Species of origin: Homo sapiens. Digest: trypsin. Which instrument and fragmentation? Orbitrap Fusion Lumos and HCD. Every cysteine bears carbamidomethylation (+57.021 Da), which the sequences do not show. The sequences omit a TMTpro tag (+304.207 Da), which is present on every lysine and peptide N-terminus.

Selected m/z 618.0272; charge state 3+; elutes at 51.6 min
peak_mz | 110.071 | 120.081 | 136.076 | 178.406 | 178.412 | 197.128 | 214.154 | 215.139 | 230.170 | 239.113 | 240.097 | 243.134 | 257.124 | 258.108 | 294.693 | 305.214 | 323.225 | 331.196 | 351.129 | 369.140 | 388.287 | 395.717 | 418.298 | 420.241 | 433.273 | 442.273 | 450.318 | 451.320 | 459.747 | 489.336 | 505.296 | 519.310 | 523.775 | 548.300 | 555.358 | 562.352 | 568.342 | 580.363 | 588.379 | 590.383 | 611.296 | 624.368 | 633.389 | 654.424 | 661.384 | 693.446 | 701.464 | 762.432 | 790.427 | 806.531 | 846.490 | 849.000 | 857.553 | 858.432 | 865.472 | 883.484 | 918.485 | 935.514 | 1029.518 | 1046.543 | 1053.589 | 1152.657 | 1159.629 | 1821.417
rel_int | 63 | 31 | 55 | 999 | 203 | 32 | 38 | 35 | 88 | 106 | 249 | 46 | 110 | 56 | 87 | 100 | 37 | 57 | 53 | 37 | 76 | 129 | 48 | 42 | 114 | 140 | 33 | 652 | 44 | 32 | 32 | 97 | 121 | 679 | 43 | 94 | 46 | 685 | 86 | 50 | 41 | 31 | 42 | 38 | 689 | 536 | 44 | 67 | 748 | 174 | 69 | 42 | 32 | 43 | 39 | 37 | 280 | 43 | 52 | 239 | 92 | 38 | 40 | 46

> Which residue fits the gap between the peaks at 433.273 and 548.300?
A gap of 115.027 fits aspartate (D), residue mass 115.027.

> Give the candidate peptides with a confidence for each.
QDLEQQLLEK (99%)

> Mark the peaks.
215.139 [LE-CO internal] | 240.097 [EQ-H2O internal] | 243.134 [LE internal] | 257.124 [QQ internal] | 258.108 [EQ internal] | 305.214 [intact tag] | 433.273 [b1] | 451.320 [y1] | 548.300 [b2] | 562.352 [y2-H2O] | 580.363 [y2] | 633.389 [a3] | 661.384 [b3] | 693.446 [y3] | 762.432 [a4] | 790.427 [b4] | 806.531 [y4] | 918.485 [b5] | 1029.518 [b6-NH3] | 1046.543 [b6] | 1159.629 [b7]

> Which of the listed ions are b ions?
b1, b2, b3, b4, b5, b6 and b7.